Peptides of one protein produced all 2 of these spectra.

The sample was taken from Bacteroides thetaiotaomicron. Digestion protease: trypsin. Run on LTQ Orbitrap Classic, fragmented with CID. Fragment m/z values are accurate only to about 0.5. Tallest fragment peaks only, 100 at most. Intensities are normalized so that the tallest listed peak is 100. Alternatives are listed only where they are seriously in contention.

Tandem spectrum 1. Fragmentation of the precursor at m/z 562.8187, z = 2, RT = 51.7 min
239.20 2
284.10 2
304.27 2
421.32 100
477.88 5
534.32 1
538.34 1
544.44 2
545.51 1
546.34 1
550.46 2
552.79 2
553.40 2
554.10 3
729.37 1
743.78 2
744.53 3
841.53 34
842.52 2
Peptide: IGIPPLTEER (confidence 0.99)
Fragment matches:
b3 284.10
y2 304.27
y7++ 421.32
y8++ 477.88
y4 534.32
prec-H2O++ 554.10
y6 744.53
y7 841.53
y7 isotope 842.52

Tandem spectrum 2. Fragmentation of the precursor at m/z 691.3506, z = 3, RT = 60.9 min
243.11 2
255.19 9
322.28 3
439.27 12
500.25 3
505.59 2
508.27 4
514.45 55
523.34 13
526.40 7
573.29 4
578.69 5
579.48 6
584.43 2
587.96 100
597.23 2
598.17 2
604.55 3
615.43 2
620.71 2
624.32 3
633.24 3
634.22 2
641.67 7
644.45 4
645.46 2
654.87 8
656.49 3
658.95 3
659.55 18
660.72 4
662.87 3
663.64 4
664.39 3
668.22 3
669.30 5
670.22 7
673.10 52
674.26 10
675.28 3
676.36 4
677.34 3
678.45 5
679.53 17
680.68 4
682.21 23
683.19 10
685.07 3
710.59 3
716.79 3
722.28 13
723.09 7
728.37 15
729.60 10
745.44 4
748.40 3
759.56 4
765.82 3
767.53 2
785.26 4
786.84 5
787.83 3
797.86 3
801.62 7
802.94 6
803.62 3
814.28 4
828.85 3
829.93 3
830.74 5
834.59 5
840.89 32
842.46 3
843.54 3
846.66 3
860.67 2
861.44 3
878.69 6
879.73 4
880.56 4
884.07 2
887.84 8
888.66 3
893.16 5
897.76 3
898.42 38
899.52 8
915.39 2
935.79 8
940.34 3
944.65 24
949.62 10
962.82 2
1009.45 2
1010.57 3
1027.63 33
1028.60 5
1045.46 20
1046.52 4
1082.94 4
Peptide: AIIDSDLGIM(+15.99)PENNGEVIR (confidence 0.99)
Fragment matches:
b5 500.25
y9++ 514.45
b10++ 523.34
y5 573.29
y10++ 587.96
y12++ 673.10
b7 728.37
y16++ 887.84
b9 898.42
b9 isotope 899.52
y17++ 944.65
b18++ 949.62
y9 1027.63
y9 isotope 1028.60
b10 1045.46
b10 isotope 1046.52

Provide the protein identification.
Ribosome-recycling factor (frr, Q8A5J0).

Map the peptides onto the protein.
AIIDSDLGIMPENNGEVIR (83-101), IGIPPLTEER (102-111).

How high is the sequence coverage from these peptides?
Covered residues: 29/186 (16%).